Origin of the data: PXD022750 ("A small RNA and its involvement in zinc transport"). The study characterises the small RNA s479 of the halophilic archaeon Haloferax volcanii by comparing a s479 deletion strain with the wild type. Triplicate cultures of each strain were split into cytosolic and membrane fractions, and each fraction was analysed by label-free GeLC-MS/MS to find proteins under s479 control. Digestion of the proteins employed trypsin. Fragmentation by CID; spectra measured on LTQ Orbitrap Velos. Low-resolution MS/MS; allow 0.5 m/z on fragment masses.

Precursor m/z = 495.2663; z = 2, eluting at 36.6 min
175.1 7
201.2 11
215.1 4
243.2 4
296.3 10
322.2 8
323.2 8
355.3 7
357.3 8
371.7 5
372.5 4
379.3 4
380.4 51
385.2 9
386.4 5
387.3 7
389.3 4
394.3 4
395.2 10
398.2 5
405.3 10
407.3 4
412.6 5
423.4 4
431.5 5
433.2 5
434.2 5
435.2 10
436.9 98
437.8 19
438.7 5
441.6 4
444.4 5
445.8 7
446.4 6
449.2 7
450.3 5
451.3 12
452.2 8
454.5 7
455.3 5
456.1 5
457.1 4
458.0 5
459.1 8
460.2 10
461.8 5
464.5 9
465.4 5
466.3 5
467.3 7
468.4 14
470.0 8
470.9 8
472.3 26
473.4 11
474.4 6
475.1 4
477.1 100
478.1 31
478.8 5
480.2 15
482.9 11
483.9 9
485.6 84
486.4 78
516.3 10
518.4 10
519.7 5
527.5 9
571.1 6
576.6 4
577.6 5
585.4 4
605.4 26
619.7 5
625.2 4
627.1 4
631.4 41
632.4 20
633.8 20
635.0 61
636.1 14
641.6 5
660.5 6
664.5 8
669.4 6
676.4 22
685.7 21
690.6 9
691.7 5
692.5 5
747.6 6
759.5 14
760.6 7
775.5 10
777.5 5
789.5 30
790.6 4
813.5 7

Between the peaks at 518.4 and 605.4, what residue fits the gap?
Here the gap is 87.0, a match for serine (S) with its residue mass of 87.0.

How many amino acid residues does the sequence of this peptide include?
9 residues long.

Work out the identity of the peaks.
y1	175.1
b2	201.2
b3-H2O	296.3
a4	357.3
b4	385.2
y7++	395.2
y3	405.3
b5	472.3
b5 isotope	473.4
prec-H2O++	486.4
y4	518.4
b6	585.4
y5	605.4
y6	676.4
y7	789.5
y7 isotope	790.6

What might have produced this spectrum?
VTLASIDDR
Match confidence: very high
Other candidates: n/a

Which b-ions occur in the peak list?
b2, b4, b5 and b6.

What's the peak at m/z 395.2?
m/z 395.2 is y7++: the last 7 residues (LASIDDR), charge 2+.

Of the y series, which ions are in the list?
y1, y3, y4, y5, y6 and y7.

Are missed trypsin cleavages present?
No missed sites.